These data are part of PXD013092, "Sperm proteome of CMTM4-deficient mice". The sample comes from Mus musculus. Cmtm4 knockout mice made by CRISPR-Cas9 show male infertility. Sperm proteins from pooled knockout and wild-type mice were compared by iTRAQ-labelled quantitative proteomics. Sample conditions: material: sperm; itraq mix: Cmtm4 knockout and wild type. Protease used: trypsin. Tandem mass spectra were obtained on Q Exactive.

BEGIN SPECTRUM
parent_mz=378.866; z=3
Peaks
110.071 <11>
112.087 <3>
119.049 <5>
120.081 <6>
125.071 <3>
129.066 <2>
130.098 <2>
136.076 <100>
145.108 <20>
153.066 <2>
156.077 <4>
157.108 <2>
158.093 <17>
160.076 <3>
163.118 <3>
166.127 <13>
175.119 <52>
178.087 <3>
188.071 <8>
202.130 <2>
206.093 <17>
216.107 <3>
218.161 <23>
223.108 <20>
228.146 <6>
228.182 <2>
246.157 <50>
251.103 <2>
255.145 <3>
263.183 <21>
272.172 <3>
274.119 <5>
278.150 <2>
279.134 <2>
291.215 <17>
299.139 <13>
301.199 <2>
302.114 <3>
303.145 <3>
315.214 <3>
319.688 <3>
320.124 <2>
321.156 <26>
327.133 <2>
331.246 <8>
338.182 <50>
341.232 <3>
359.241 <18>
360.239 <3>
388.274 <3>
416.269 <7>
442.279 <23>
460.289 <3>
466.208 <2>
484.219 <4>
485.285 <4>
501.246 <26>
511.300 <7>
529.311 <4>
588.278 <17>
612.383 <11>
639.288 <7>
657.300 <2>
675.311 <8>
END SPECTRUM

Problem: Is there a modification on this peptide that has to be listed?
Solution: Yes, it bears an iTRAQ 4-plex tag on the N-terminus.

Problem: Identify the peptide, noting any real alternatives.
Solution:
  [iTRAQ4plex]-TITSSYYR (0.99)

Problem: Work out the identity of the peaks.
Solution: imm. Y (136.08), y1 (175.12), y2 (338.18), b1 (246.16), y3 (501.25), y2-NH3 (321.16), b3-H2O (442.28), a1 (218.16), int SY-CO (223.11), cleaved tag (145.11), b2 (359.24), y1-NH3 (158.09), y4 (588.28), int YY-CO (299.14), y5 (675.31), a2 (331.25), b4-H2O (529.31), y3-NH3 (484.22), imm. R-NH3 (112.09), b3 (460.29), b2-H2O (341.23), int SY (251.10), y5-H2O (657.30), int YY (327.13), y1-H2O (157.11)

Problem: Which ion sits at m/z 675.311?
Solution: m/z: 675.311 | Ion: y5 | Description: the last 5 residues (SSYYR), charge 1+

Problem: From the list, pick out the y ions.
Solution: y1, y2, y3, y4 and y5.

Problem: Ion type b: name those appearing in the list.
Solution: b1, b2 and b3.